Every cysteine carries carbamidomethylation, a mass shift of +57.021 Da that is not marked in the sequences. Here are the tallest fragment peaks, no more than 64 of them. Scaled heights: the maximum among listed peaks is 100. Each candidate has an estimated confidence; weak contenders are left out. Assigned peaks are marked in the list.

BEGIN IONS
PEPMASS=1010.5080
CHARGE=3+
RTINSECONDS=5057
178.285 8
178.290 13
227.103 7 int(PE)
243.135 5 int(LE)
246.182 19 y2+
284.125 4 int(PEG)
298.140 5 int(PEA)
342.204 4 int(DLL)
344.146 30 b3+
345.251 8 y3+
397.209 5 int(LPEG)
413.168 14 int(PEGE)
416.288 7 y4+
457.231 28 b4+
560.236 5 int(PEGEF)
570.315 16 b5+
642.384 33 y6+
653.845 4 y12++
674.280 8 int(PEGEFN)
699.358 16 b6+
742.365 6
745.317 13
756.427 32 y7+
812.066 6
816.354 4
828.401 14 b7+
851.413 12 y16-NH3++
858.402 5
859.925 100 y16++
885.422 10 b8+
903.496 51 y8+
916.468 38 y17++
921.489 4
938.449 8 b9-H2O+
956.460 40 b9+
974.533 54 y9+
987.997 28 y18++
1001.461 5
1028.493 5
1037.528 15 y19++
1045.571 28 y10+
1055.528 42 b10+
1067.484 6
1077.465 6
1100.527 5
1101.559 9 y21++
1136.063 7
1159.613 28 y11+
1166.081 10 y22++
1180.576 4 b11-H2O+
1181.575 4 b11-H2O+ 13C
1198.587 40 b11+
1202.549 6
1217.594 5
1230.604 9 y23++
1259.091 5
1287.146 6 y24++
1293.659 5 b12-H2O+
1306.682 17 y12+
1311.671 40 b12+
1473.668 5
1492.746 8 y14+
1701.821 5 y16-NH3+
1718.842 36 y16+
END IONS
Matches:
  DDLLLEEGAVE[Methyl]LPEGEFNAAFNPEAVVK (90%)
Calculated mass: 3028.4917 Da | Precursor error: +3.4 ppm | From protein: 3-mercaptopyruvate sulfurtransferase (sseA, P58388) | Species: Escherichia coli | Order taken from the database: D1-L3, P13-E14, G15-E16, P23-E24, V27-K28

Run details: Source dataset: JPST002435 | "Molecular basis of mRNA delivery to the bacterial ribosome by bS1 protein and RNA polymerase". Source species: Escherichia coli. Enzyme: trypsin. Spectra were acquired by HCD fragmentation; the instrument was Orbitrap Fusion Lumos.